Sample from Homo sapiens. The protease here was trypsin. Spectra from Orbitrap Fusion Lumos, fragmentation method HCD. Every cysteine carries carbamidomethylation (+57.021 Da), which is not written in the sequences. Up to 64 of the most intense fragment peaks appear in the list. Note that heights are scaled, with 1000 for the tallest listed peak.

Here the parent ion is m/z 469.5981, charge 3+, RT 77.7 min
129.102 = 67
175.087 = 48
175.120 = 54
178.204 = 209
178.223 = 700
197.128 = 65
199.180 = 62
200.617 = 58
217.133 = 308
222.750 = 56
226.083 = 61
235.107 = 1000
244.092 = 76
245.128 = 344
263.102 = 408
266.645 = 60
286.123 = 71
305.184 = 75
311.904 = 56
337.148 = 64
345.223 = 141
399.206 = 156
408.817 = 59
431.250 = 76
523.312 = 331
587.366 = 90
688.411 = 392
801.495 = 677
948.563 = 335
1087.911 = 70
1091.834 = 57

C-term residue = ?
That is arginine (R).

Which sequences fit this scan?
DFVPFITK[GG]GLR (confident, 99%)

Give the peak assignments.
175.120 → y1
197.128 → int(VP)
217.133 → int(PF-CO)
235.107 → a2
245.128 → int(PF)
263.102 → b2
345.223 → y3
523.312 → y8²⁺
587.366 → y4
688.411 → y5
801.495 → y6
948.563 → y7

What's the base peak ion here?
m/z 235.107 = a2; the first 2 residues (DF), charge 1+, minus CO.

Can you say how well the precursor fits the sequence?
+0.5 ppm, based on a calculated m/z of 469.5979.

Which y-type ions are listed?
y1, y3, y4, y5, y6, y7 and y8.